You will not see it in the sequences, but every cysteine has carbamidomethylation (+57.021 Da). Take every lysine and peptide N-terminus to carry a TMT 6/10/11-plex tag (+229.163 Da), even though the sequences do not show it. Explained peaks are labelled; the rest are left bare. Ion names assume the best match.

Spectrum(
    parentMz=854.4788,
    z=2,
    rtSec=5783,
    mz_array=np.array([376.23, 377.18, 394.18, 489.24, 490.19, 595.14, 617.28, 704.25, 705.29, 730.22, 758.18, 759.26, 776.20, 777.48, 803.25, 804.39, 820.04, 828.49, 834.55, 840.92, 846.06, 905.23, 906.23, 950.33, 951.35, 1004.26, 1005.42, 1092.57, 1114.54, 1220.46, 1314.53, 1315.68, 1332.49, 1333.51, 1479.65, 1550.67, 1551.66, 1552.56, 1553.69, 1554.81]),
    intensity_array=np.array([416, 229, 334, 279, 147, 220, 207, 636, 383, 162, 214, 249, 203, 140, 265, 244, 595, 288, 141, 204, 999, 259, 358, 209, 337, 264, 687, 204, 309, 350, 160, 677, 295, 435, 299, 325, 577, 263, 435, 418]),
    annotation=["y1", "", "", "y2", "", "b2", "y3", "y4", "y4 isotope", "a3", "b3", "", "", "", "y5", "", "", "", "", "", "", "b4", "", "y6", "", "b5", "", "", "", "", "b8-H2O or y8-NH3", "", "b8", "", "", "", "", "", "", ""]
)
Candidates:
1. FW[+31.9898]YFVSQLK: probable, 90%
Mods: dioxidation on W2; Monoisotopic mass: 1706.9438 Da; Precursor error: -0.4 ppm; Matched intensity: 30%; Bonds covered: 7 of 8; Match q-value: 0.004; Protein: Large ribosomal subunit protein eL20 (Rpl18a, P62717); Position in protein: 44-52; Neutral mass: 1706.943 Da

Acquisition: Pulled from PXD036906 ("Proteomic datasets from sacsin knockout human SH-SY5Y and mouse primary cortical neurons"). The sample analysed here came from Mus musculus. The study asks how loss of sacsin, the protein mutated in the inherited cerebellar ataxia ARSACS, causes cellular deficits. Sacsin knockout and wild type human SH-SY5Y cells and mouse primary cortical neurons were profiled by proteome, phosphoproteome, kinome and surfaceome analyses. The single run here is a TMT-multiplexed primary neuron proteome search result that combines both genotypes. The sample was digested using trypsin. Precursors were fragmented using CID. Fragment masses are of low resolution, good to about 0.5 m/z.